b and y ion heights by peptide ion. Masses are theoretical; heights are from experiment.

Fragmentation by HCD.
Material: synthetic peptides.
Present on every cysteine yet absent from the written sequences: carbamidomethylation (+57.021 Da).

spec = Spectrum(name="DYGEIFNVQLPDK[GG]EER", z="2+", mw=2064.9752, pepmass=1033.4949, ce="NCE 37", ions=[
    (175.119, 200, "y1"),
    (279.098, 450, "b2"),
    (304.162, 190, "y2"),
    (336.119, 430, "b3"),
    (433.204, 60, "y3"),
    (465.162, 400, "b4"),
    (578.246, 80, "b5"),
    (675.342, 679, "y4"),
    (725.314, 30, "b6"),
    (790.369, 70, "y5"),
    (839.357, 10, "b7"),
    (887.422, 999, "y6"),
    (938.425, 30, "b8"),
    (1000.506, 380, "y7"),
    (1128.564, 440, "y8"),
    (1227.633, 310, "y9"),
    (1341.676, 370, "y10"),
    (1488.744, 390, "y11"),
    (1601.828, 70, "y12"),
    (1787.892, 10, "y14")
])

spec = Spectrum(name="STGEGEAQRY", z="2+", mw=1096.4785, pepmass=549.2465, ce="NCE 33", ions=[
    (182.081, 30, "y1"),
    (189.087, 260, "b2"),
    (246.108, 30, "b3"),
    (338.182, 90, "y2"),
    (375.151, 30, "b4"),
    (455.207, 10, "y8^2"),
    (466.241, 120, "y3"),
    (505.731, 20, "y9^2"),
    (537.278, 400, "y4"),
    (666.321, 150, "y5"),
    (723.342, 869, "y6"),
    (852.385, 210, "y7"),
    (909.406, 999, "y8"),
    (916.412, 10, "b9"),
    (1010.454, 20, "y9")
])

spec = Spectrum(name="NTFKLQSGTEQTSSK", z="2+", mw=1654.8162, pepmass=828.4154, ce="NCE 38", ions=[
    (147.113, 320, "y1"),
    (216.098, 999, "b2"),
    (234.145, 470, "y2"),
    (321.177, 699, "y3"),
    (363.166, 549, "b3"),
    (422.225, 539, "y4"),
    (550.283, 330, "y5"),
    (604.345, 450, "b5"),
    (647.336, 60, "y12^2"),
    (679.326, 100, "y6"),
    (732.404, 90, "b6"),
    (780.373, 50, "y7"),
    (837.395, 539, "y8"),
    (924.427, 919, "y9"),
    (1052.485, 340, "y10"),
    (1165.570, 739, "y11"),
    (1293.664, 250, "y12")
])